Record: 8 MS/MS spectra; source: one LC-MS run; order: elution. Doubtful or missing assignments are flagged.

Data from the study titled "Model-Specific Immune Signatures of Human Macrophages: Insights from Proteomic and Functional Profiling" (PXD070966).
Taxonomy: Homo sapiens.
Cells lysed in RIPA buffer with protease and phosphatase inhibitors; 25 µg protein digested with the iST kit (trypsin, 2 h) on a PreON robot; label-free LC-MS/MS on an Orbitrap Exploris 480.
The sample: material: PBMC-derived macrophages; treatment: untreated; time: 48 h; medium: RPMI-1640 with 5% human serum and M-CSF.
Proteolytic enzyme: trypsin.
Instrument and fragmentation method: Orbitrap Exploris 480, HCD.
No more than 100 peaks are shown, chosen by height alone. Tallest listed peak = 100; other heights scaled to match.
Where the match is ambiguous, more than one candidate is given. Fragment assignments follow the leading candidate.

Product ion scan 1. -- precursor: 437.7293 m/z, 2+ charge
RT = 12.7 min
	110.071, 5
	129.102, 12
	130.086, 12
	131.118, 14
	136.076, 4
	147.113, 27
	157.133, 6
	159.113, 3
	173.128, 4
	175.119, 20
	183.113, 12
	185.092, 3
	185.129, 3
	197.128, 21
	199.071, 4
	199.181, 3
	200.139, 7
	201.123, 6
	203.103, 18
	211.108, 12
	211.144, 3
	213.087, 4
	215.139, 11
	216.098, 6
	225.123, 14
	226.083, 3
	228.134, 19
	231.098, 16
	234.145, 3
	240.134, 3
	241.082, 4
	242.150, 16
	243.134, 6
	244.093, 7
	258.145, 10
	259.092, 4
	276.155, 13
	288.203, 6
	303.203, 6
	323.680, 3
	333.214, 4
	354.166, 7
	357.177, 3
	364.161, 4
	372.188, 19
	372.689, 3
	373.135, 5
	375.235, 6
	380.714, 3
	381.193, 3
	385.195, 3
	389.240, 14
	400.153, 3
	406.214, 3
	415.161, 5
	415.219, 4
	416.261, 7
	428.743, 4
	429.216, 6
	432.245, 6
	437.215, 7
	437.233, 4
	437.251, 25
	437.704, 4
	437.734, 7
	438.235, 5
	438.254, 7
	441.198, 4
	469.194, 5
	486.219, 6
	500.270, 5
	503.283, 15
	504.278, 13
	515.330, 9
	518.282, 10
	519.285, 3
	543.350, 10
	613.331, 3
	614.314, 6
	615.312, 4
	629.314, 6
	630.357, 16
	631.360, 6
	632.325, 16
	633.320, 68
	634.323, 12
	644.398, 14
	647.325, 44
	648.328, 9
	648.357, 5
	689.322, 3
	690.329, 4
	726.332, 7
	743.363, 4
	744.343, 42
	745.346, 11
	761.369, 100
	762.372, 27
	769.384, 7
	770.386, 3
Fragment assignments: y1 = 147.113; y2 = 276.155; y3 = 389.240; y4 = 518.282; y5 = 647.325; y6 = 761.369; b2 = 228.134; b3 = 357.177; b4 = 486.219; y1-H2O = 129.102; y1-NH3 = 130.086; y2-H2O = 258.145; y4-H2O = 500.270; y5-H2O = 629.314; y6-H2O = 743.363; y6-NH3 = 744.343; b2-NH3 = 211.108; b4-NH3 = 469.194; a2 = 200.139; prec-NH3++ = 429.216; int. EL-CO = 215.139; int. NE-CO = 216.098; int. EL-H2O = 225.123; int. NE-H2O = 226.083; int. EE-CO = 231.098; int. EE-H2O = 241.082; int. EL = 243.134; int. NE = 244.093; int. EE = 259.092; int. NEE = 373.135; y4 13C = 519.285; y5 13C = 648.328; y6-NH3 13C = 745.346; y6 13C = 762.372
Best hit: LNEELEK - high, 98%
Backbone bonds with an ion: 6 of 6

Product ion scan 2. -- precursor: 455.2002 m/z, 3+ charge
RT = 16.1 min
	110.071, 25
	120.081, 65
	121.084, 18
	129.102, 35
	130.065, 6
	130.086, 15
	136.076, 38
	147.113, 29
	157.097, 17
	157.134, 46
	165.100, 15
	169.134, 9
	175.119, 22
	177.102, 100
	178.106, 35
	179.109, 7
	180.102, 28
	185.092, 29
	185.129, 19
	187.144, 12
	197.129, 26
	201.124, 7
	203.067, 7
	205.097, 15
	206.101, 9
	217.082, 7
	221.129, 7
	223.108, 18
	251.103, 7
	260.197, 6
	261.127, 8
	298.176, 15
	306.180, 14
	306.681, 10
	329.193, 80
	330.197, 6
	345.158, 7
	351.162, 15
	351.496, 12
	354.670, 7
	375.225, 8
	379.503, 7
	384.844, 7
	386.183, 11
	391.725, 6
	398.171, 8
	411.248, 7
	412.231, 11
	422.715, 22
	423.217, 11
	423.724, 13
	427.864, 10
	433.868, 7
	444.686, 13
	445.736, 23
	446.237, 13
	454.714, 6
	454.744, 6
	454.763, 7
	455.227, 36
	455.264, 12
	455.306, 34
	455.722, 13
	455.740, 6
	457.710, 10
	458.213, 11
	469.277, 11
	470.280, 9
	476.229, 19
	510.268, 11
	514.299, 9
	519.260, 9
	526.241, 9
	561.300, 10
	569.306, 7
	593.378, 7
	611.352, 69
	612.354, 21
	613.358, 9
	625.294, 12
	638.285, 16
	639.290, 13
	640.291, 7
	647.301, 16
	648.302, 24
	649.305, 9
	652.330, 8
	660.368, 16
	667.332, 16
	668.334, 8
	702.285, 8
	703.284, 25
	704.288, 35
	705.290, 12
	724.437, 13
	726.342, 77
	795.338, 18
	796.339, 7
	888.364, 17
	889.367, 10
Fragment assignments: y1 = 175.119; y3 = 329.193; y3++ = 165.100; y4 = 476.229; b3 = 386.183; b7 = 888.364; b7++ = 444.686; y4-CH4SO = 412.231; a2 = 221.129; prec-CH4SO+++ = 433.868; immonium H = 110.071; immonium F = 120.081; immonium F 13C = 121.084; y3 13C = 330.197; b7 13C = 889.367
Best hit: FTHWNSDM[Oxidation]PGR - high, 99%
Backbone bonds with an ion: 4 of 10; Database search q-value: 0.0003; Protein match: Macrophage mannose receptor 1 (MRC1, P22897)

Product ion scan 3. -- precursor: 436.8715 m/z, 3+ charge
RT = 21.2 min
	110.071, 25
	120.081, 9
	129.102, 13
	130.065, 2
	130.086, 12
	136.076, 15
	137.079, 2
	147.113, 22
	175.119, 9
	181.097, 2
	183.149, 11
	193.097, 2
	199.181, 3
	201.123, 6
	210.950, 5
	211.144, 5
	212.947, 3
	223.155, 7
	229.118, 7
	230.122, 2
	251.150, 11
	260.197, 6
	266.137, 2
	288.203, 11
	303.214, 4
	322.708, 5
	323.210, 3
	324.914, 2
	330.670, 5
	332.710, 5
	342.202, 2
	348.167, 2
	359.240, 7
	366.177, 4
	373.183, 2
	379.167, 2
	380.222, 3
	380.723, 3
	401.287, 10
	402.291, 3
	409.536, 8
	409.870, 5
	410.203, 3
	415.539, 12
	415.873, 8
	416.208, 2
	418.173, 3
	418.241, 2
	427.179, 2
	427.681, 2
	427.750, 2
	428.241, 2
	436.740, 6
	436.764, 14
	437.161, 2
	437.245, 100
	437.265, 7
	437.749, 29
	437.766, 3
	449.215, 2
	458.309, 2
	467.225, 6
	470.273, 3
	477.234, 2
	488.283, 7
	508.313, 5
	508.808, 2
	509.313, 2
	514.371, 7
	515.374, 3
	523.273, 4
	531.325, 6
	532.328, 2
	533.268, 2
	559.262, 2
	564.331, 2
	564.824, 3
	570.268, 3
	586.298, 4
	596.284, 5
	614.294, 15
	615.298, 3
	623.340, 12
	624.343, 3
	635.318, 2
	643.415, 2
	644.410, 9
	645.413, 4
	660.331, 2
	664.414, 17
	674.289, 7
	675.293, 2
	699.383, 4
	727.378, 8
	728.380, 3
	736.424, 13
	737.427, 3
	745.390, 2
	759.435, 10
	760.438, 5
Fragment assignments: y1 = 175.119; y2 = 288.203; y3 = 359.240; y4 = 488.283; y5 = 635.318; b3 = 373.183; b4 = 559.262; b5 = 674.289; y4-H2O = 470.273; prec-CH4SO+++ = 415.539; prec-CH4SO+++ 13C = 415.873; prec-CH4SO+++ 13C2 = 416.208; b5 13C = 675.293
Best hit: SREWDM[Oxidation]EALR - fairly high, 90%
Backbone bonds with an ion: 7 of 9; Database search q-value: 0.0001; Protein match: Cytoskeleton-associated protein 4 (CKAP4, Q07065)
Apparently also in the isolation window: HLDTFLK, charge 2, m/z 437.24; its peaks: y1 = 147.113; b2 = 251.150; y2 = 260.197; b3 = 366.177; b4 = 467.225; y4 = 508.313; b5 = 614.294; y5 = 623.340; b6 = 727.378; y6 = 736.424

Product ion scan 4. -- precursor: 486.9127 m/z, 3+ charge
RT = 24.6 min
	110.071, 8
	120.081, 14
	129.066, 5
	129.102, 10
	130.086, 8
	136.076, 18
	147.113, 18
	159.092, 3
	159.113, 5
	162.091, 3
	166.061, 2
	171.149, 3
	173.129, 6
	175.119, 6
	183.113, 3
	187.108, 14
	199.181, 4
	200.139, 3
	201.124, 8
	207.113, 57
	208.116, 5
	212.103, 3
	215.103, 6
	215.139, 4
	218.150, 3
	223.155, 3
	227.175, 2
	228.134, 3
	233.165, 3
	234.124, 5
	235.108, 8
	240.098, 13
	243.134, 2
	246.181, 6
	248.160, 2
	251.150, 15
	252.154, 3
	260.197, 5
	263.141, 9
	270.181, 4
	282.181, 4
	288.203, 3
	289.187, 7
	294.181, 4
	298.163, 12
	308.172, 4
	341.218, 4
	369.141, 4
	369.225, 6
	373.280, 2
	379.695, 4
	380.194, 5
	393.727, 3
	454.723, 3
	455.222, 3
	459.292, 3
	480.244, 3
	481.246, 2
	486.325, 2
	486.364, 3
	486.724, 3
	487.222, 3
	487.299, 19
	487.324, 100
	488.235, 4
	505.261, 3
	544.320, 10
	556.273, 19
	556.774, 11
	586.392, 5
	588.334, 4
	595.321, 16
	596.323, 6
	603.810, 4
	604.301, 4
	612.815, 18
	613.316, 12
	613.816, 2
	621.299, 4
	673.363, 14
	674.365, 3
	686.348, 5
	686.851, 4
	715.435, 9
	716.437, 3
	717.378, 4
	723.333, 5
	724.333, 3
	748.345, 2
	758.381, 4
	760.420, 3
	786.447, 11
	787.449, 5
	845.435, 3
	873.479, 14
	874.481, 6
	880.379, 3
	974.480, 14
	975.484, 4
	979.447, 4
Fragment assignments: y1 = 147.113; y2 = 246.181; y3++ = 173.129; y4 = 459.292; y5 = 588.334; y6 = 717.378; y7 = 845.435; y8 = 974.480; y9++ = 556.273; y10++ = 612.815; y11++ = 686.348; b2 = 235.108; y1-H2O = 129.102; y1-NH3 = 130.086; y10-H2O++ = 603.810; y10-NH3++ = 604.301; b4-H2O++ = 234.124; a2 = 207.113; int. LHE = 380.194; immonium H = 110.071; immonium F = 120.081; a2 13C = 208.116; y9++ 13C = 556.774; y10++ 13C = 613.316; y10++ 13C2 = 613.816; y11++ 13C = 686.851; y8 13C = 975.484
Best hit: SFLHEQEENVVK - high, 99%
Backbone bonds with an ion: 11 of 11; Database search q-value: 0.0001; Protein match: Ras GTPase-activating-like protein IQGAP2 (IQGAP2, Q13576)

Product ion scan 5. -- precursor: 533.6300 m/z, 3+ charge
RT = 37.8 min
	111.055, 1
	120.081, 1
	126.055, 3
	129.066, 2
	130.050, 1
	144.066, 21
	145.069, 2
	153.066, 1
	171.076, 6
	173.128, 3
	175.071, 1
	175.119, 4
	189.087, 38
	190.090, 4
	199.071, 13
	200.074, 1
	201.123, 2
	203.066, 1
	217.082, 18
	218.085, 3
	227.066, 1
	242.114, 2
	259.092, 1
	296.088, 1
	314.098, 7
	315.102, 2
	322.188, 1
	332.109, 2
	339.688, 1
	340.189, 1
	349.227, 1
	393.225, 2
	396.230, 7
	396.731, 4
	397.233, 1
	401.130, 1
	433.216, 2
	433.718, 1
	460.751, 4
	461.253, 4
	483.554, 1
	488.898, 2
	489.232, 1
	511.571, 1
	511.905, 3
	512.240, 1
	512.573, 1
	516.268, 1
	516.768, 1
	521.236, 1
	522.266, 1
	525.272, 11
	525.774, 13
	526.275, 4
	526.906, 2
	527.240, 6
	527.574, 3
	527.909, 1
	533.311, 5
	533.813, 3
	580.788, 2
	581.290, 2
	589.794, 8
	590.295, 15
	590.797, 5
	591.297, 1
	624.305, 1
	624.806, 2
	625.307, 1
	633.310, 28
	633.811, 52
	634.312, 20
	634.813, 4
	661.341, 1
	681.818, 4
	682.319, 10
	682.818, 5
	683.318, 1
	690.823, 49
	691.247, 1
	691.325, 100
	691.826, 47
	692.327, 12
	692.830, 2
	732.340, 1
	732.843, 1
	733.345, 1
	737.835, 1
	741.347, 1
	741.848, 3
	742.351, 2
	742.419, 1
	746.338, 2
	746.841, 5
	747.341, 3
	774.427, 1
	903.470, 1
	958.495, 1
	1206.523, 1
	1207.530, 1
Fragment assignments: y1 = 175.119; y6 = 742.419; y8 = 958.495; b2 = 201.123; a2 = 173.128
Best hit: TVLLDVTDPENVKR - low, 60%; else something else - low, 40%

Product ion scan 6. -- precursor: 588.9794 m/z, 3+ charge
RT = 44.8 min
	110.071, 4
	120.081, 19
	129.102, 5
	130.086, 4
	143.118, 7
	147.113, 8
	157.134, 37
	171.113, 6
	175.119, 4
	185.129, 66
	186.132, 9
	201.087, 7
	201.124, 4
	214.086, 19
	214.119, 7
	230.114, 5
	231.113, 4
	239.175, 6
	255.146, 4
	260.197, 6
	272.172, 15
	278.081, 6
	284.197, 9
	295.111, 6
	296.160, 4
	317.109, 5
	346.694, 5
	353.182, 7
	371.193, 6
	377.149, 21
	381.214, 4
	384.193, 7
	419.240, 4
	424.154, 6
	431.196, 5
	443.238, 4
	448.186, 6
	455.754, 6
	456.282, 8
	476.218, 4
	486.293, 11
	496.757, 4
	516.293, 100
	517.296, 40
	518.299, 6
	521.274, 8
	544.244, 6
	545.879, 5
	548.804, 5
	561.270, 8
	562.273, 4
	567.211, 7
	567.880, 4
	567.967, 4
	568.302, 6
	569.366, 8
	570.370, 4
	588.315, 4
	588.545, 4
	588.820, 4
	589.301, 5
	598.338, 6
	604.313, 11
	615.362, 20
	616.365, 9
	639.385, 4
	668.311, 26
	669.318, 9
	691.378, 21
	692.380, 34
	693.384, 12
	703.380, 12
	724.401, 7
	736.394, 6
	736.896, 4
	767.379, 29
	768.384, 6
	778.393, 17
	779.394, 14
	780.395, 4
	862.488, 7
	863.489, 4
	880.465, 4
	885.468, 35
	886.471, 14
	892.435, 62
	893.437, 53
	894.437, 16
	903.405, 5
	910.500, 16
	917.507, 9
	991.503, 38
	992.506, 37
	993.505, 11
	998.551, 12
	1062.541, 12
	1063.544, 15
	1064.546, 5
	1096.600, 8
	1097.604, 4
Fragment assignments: y1 = 147.113; y2 = 260.197; y4 = 521.274; y5 = 668.311; y6 = 767.379; y6++ = 384.193; y7 = 880.465; b4 = 456.282; b5 = 569.366; b8 = 885.468; b8++ = 443.238; b9 = 998.551; y1-H2O = 129.102; y1-NH3 = 130.086; y5-CH4SO = 604.313; y6-CH4SO = 703.380; b5 13C = 570.370; y5 13C = 669.318; y6 13C = 768.384; b8 13C = 886.471
Best hit: KLDVLSNDLVM[Oxidation]NM[Oxidation]LK - high, 99%
Backbone bonds with an ion: 8 of 14; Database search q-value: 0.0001; Protein match: Fructose-1,6-bisphosphatase 1 (FBP1, P09467)
Apparently also in the isolation window: FM[Oxidation]EFVSVSVTHPELK, charge 3, m/z 589.30; its peaks: b2 = 295.111; b3 = 424.154; y4 = 486.293; y6 = 724.401; y8 = 910.500; y10 = 1096.600

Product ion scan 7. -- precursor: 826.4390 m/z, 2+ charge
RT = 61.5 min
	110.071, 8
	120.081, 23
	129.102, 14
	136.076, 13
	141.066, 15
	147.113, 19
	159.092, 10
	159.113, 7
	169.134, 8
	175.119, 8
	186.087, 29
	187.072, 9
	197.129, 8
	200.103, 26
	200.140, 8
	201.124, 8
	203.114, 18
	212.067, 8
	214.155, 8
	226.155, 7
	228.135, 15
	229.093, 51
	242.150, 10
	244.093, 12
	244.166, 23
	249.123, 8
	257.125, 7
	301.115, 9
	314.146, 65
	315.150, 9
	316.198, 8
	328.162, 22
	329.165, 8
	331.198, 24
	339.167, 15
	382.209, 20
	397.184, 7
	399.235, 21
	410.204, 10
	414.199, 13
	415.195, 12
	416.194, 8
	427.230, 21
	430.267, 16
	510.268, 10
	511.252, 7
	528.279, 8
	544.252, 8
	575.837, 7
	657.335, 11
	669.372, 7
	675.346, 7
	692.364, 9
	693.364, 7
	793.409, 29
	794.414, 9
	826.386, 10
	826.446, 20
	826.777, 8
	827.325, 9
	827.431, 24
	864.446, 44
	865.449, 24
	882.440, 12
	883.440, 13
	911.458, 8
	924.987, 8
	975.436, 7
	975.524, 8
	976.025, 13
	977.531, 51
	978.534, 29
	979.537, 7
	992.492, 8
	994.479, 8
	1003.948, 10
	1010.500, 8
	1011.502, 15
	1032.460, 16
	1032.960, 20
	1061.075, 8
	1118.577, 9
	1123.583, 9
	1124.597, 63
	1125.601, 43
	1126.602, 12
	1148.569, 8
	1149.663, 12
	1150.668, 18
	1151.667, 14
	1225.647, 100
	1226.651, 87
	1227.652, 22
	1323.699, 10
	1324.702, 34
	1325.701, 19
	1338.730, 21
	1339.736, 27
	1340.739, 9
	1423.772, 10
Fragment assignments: y1 = 147.113; y2 = 244.166; y3 = 331.198; y4 = 430.267; y6 = 692.364; y7 = 793.409; y8 = 864.446; y9 = 977.531; y10 = 1124.597; y11 = 1225.647; y12 = 1338.730; b3 = 186.087; b4 = 314.146; b5 = 427.230; b6 = 528.279; b7 = 675.346; y1-H2O = 129.102; y2-H2O = 226.155; b5-NH3 = 410.204; b6-H2O = 510.268; b6-NH3 = 511.252; b7-H2O = 657.335; a5 = 399.235; int. AQ = 200.103; int. QI-CO = 214.155; int. QI = 242.150; int. TF = 249.123; int. GAQ = 257.125; immonium F = 120.081; b4 13C = 315.150; y6 13C = 693.364; y7 13C = 794.414; y8 13C = 865.449; y9 13C = 978.534; y9 13C2 = 979.537; y10 13C = 1125.601; y10 13C2 = 1126.602; y11 13C = 1226.651; y11 13C2 = 1227.652; y12 13C = 1339.736; y12 13C2 = 1340.739
Best hit: GGAQITFLATFDVSPK - high, 99%
Backbone bonds with an ion: 12 of 15; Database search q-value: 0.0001; Protein match: Integrin alpha-X (ITGAX, P20702)

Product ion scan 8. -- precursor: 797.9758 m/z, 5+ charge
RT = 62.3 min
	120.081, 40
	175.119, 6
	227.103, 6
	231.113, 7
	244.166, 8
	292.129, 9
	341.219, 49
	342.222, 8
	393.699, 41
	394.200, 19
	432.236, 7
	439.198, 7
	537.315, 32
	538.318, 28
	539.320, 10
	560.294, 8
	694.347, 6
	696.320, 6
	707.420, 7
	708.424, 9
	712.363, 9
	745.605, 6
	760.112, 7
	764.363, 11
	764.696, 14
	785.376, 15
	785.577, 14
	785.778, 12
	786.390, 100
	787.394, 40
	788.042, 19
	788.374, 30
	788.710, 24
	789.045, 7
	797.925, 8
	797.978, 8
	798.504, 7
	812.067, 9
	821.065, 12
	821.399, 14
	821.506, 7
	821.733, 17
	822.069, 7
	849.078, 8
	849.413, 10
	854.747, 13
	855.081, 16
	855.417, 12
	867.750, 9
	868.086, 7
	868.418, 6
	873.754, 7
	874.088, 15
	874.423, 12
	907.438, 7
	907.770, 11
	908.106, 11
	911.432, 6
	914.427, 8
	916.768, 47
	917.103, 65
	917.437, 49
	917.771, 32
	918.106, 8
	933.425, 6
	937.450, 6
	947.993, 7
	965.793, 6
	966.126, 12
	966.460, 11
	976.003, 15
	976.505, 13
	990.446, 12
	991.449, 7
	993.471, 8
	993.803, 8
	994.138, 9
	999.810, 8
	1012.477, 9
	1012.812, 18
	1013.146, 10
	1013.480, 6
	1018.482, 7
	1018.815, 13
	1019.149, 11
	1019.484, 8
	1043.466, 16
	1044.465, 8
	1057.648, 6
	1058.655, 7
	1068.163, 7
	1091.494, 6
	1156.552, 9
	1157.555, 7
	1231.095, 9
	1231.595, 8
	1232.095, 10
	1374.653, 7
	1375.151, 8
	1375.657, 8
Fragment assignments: y1 = 175.119; y3 = 432.236; y4 = 560.294; y6 = 786.390; y6++ = 393.699; y7 = 933.425; y8 = 990.446; y9 = 1091.494; b6 = 712.363; b20+++ = 764.363; b21+++ = 788.042; b22++ = 1231.095; b22+++ = 821.065; b23+++ = 854.747; b24+++ = 873.754; b25++ = 1374.653; b25+++ = 916.768; b26+++ = 965.793; b28+++ = 1018.482; b6-H2O = 694.347; prec^5 = 797.978; int. PE = 227.103; immonium F = 120.081; y6++ 13C = 394.200; b20+++ 13C = 764.696; y6 13C = 787.394; b21+++ 13C = 788.374; b21+++ 13C2 = 788.710; b21+++ 13C3 = 789.045; b22+++ 13C = 821.399; b22+++ 13C2 = 821.733; b22+++ 13C3 = 822.069; b23+++ 13C = 855.081; b23+++ 13C2 = 855.417; b24+++ 13C = 874.088; b24+++ 13C2 = 874.423; b25+++ 13C = 917.103; b25+++ 13C2 = 917.437; b25+++ 13C3 = 917.771; b26+++ 13C = 966.126; b26+++ 13C2 = 966.460; y8 13C = 991.449; b28+++ 13C = 1018.815; b28+++ 13C2 = 1019.149; b28+++ 13C3 = 1019.484; b22++ 13C = 1231.595; b22++ 13C2 = 1232.095; b25++ 13C = 1375.151; b25++ 13C2 = 1375.657
Best hit: ERPEISPPSDFEHTIHVGFDAVTGEFTGM[Oxidation]PEQWAR - high, 99%
Backbone bonds with an ion: 14 of 34; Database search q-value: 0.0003; Protein match: Serine/threonine-protein kinase PAK 2 (PAK2, Q13177)
Apparently also in the isolation window: GYAFIEFASFEDAK, charge 2, m/z 797.88; its peaks: b3 = 292.129; b4 = 439.198; y6 = 696.320; y8 = 914.427; y9 = 1043.466; y10 = 1156.552